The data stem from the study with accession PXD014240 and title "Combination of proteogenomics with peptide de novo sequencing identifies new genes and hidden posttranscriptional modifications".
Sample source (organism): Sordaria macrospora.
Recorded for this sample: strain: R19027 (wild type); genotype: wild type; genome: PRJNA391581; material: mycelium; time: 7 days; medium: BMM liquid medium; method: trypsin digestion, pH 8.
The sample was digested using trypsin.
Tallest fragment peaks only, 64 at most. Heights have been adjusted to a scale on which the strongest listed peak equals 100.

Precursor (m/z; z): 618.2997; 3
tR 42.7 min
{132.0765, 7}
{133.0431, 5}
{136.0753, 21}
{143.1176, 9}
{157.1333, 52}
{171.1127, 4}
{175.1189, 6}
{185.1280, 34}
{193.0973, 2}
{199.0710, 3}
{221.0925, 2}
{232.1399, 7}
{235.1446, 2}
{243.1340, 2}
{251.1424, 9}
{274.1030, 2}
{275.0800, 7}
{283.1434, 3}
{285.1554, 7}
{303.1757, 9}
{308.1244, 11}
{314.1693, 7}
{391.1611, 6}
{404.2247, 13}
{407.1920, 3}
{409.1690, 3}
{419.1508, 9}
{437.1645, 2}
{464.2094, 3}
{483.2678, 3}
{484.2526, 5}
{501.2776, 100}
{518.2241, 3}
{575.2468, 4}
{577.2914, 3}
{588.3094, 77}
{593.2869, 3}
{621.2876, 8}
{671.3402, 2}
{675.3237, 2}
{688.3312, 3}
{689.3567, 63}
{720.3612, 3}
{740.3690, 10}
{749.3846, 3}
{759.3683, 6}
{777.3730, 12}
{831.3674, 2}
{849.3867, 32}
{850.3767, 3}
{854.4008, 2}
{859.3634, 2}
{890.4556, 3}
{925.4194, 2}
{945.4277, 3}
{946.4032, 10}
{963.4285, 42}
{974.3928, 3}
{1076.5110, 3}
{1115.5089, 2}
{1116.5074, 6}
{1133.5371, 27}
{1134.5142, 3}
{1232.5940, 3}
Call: ALESGYVGINC(+57.02)TSPTAGR, very strong, 99%
Chemical formula: C77H125N23O28S; Calculated monoisotopic mass: 1851.8785 Da; Intensity explained: 88%; Protein: aldehyde dehydrogenase (NAD(+)) (SMACR_03900, A0A8S8ZNS5); Residues: 435-452; Neutral mass: 1851.877 Da; Residues whose order the peaks leave open: A1-L2, S4-Y6
Fragment assignments:
y5 501.2776
y6 588.3094
y7 689.3567
a2 157.1333
y9 963.4285
b2 185.1280
y8 849.3867
y11 1133.5371
Y immonium 136.0753
y4 404.2247
b8 777.3730
internal SGY 308.1244
y9-NH3 946.4032
y5(2+) 251.1424
internal GI-CO 143.1176
y3 303.1757
b6 621.2876
b3 314.1693
internal NC(+57.02) 275.0800
internal GIN 285.1554
y2 232.1399
b8-H2O 759.3683
y1 175.1189
y11-NH3 1116.5074
C(cam) immonium 133.0431
y5-NH3 484.2526
internal GI 171.1127
y5-H2O 483.2678
y12 1232.5940
y10 1076.5110
b9 890.4556
b7 720.3612
internal SGYV 407.1920
y9-H2O 945.4277
a8 749.3846
internal GY-CO 193.0973
internal LE 243.1340
y7-H2O 671.3402
internal ESGY 437.1645
internal GY 221.0925
internal ESG 274.1030